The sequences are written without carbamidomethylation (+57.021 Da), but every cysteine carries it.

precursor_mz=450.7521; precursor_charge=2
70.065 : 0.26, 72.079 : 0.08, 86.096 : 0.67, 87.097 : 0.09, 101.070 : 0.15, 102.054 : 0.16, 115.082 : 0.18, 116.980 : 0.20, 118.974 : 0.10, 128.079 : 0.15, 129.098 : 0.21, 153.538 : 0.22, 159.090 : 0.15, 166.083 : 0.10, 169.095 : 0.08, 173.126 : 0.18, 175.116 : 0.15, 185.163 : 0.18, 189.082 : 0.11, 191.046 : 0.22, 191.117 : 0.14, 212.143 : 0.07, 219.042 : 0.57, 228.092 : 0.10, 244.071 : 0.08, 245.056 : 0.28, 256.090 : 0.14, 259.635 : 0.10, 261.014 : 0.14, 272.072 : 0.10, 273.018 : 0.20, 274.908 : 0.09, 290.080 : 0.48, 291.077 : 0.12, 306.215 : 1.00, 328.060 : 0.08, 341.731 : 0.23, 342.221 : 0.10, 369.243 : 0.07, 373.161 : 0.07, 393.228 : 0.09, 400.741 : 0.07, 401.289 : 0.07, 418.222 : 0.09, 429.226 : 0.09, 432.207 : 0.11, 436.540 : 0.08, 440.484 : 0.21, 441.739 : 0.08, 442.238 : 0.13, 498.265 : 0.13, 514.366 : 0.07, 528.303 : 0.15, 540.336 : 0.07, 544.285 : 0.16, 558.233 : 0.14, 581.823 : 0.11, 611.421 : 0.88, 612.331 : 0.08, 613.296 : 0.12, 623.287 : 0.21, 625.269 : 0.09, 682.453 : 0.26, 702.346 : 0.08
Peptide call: (fo)-TCPLLLR
Confidence: 0.70
Other candidates: T(fo)CPLLLR - 0.20
Too few site-determining ions to place the modification firmly.
Measured neutral mass: 899.490 Da
Assigned peaks under the best match:
175.116 → y1
401.289 → y3
514.366 → y4
611.421 → y5
306.215 → y5++
290.080 → b2
613.296 → b5
272.072 → b2-H2O
102.054 → a1
441.739 → precursor-H2O++
442.238 → precursor-NH3++
70.065 → P immonium
86.096 → L/I immonium
87.097 → L/I immonium M+1

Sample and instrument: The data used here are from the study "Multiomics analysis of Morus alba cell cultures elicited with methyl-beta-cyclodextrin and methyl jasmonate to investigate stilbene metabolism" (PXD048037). The origin of the sample is Morus alba. enzyme=trypsin. Instrument used: 6550 iFunnel Q-TOF LC/MS. Fragmentation used: CID.